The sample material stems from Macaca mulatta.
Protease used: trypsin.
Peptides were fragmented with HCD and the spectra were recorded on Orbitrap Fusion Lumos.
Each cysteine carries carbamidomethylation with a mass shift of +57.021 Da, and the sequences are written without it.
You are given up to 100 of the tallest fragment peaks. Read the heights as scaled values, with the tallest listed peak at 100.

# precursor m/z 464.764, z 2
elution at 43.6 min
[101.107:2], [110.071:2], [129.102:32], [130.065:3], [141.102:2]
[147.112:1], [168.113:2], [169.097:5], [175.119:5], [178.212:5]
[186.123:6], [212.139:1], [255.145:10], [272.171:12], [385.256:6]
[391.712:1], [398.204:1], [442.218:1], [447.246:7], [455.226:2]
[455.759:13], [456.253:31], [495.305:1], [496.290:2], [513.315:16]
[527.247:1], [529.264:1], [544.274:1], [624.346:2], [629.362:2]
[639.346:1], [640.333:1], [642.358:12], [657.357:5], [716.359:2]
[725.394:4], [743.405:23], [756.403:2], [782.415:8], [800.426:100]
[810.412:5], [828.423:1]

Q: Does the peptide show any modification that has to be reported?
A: No modification to report.

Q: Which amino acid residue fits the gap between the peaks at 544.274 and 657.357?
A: The residue matching the gap of 113.083 is leucine or isoleucine (L/I), residue mass 113.084.

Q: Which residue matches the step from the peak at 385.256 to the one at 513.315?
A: Subtraction gives 128.059, which matches the residue mass of glutamine (Q) (128.059).

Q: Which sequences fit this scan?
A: KGTEQLPR
Certainty: firm
Runners-up: none in contention

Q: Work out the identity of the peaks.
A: y7 800.43 | prec-17^2+ 456.25 | y6 743.41 | y4 513.32 | prec-18^2+ 455.76 | y2 272.17 | y5 642.36 | y2-17 255.15 | y7-18 782.42 | b2 186.12 | y3 385.26 | y1 175.12 | b2-17 169.10 | b6 657.36 | y6-18 725.39 | a1 101.11 | y4-17 496.29 | y5-18 624.35 | b2-18 168.11 | a6 629.36 | y7-18^2+ 391.71 | b4-18 398.20 | y4-18 495.31 | b5-17 527.25 | b5 544.27 | b6-17 640.33 | b6-18 639.35

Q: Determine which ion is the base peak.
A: m/z 800.426 is assigned as y7, that is, the last 7 residues (GTEQLPR), charge 1+.

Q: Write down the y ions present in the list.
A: y1, y2, y3, y4, y5, y6 and y7.